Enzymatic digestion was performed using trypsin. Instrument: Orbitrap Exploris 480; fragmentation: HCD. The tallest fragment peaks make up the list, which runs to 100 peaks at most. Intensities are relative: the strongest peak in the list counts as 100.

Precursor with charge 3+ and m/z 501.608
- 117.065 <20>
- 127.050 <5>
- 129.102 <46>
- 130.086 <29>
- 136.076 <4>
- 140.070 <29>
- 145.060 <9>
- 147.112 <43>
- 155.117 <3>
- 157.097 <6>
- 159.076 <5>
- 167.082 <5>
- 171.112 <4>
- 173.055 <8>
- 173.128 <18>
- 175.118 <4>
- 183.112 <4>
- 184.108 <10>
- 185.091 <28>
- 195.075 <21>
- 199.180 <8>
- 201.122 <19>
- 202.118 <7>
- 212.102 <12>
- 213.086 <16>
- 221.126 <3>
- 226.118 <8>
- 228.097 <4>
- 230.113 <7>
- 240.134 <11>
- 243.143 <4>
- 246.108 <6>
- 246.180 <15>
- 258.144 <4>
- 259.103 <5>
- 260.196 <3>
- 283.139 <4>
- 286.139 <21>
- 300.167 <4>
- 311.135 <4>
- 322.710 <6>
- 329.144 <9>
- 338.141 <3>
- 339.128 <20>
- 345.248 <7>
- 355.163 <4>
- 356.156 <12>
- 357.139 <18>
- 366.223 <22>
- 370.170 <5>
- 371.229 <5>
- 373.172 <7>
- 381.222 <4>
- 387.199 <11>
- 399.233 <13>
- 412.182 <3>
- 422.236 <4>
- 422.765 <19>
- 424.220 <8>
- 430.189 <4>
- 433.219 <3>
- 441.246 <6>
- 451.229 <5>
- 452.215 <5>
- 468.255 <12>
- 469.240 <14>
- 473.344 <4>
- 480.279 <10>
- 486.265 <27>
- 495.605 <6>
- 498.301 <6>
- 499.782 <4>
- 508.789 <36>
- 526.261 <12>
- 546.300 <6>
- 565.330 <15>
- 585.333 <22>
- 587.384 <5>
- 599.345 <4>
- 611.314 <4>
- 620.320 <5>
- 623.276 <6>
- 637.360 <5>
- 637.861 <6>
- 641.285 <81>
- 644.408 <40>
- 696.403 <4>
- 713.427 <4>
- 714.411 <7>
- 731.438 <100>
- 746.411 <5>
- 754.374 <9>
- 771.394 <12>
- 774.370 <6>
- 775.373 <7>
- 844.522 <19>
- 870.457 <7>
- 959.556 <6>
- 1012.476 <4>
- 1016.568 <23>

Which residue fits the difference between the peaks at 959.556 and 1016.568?
The distance between the peaks is 57.012, which fits the residue mass of glycine (G), 57.021.

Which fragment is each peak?
731.438  y7+
641.285  b7-H2O+
129.102  y1-H2O+
147.112  y1+
644.408  y6+
508.789  y10++
130.086  y1-NH3+
1016.568  y10+
366.223  y7++
286.139  internal-LGD
117.065  internal-GS-CO
844.522  y8+
201.122  internal-SL
422.765  y8++
357.139  b4-NH3+
173.128  y3++
213.086  b2-NH3+
565.330  y11++
246.180  y2+
469.240  b5-H2O+
399.233  internal-GNKV
356.156  b4-H2O+
526.261  b6-H2O+
212.102  b2-H2O+
240.134  internal-GSL-H2O
387.199  internal-SGNK
480.279  y9++
145.060  internal-GS
754.374  b8-H2O+
173.055  internal-GD
373.172  internal-SLGD
345.248  y3+
202.118  a2+
714.411  y7-NH3+
230.113  b2+
246.108  internal-TGS
637.861  y13++ isotope
495.605  precursor-H2O+++
959.556  y9+
322.710  y6++
587.384  y5+
637.360  y13++
127.050  internal-GS-H2O
259.103  internal-SGN
159.076  internal-TG
620.320  b13-H2O++
243.143  internal-NK
183.112  internal-SL-H2O
171.112  internal-LG
713.427  y7-H2O+
499.782  y10-H2O++
258.144  internal-GSL
473.344  y4+
300.167  internal-GNK
228.097  internal-TGS-H2O

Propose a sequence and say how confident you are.
- QTGSLGDISGNKVVK - confident